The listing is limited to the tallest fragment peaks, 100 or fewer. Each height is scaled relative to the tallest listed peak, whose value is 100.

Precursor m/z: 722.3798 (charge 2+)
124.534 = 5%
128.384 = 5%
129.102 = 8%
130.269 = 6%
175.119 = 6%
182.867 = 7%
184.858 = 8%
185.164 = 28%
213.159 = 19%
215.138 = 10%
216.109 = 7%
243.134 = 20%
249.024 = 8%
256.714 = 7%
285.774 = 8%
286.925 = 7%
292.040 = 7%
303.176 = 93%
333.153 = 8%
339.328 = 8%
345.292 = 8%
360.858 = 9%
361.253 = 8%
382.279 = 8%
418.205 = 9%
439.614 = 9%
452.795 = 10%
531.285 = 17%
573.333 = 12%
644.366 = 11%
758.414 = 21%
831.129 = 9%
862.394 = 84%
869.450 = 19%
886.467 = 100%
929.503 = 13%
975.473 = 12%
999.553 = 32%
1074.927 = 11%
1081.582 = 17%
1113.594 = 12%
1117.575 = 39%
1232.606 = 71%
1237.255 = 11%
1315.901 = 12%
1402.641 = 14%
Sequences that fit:
1. AATSNIQNLLDQR	99%
Modified residues: none; Calculated monoisotopic mass: 1442.7478 Da; Explained intensity: 38%; Neutral mass: 1442.745 Da; Order not fixed by the main ion series: A1-S4
Annotation:
175.119	y(1)
303.176	y(2)
418.205	y(3)
531.285	y(4)
644.366	y(5)
758.414	y(6)
886.467	y(7)
999.553	y(8)
1113.594	y(9)
869.450	y(7)-NH3

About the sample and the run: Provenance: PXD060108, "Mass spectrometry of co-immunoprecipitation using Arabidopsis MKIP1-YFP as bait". Sample organism: Arabidopsis thaliana. The protease here was trypsin. MS instrument: Q Exactive. Note that fragments of known charge are reported as if singly charged.